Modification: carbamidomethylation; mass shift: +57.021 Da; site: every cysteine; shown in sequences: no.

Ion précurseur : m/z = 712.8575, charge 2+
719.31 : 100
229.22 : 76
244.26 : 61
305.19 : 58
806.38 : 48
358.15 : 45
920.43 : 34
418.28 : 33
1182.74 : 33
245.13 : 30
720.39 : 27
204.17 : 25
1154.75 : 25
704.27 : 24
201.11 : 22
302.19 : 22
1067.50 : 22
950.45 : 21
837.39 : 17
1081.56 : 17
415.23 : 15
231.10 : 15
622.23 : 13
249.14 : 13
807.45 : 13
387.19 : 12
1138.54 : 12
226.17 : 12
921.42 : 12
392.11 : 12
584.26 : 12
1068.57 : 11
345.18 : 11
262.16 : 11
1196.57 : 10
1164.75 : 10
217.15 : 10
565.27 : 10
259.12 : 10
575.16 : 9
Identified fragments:
- y2 +GK, 204.17
- y3 +T, 305.19
- y4 +I, 418.28
- y5 +F, 565.27
- y6 +G, 622.23
- y7 +P, 719.31
- y8 +S, 806.38
- y9 +N, 920.43
- y10 +F, 1067.50
- y11 +E, 1196.57
- b2 +ID, 229.22
- b3 +E, 358.15
- a2, 201.11
- y7 M+1, 720.39
- y8 M+1, 807.45
- y9 M+1, 921.42
- y10 M+1, 1068.57
Suggested sequence: IDEFNSPGFITGK
Est. probability: 99%
Other possibilities: -
Modified residues: none
Chemical formula: C65H97N15O21
Intensity explained: 57%
Bond coverage: 10 of 12
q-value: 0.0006
From protein: Cryptic catabolic NAD-specific glutamate dehydrogenase GudB (gudB, P50735)
Organism: Bacillus subtilis

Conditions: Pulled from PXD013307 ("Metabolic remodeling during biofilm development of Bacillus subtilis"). The material is from Bacillus subtilis subsp. subtilis NCIB 3610 = ATCC 6051 = DSM 10. Experimental condition: strain: NCIB 3610; material: pellicle biofilm cells; time: 28 h. The digestion used trypsin. For these spectra the fragmentation method was HCD. Fragments were measured at unit resolution, so match them within 0.5 m/z.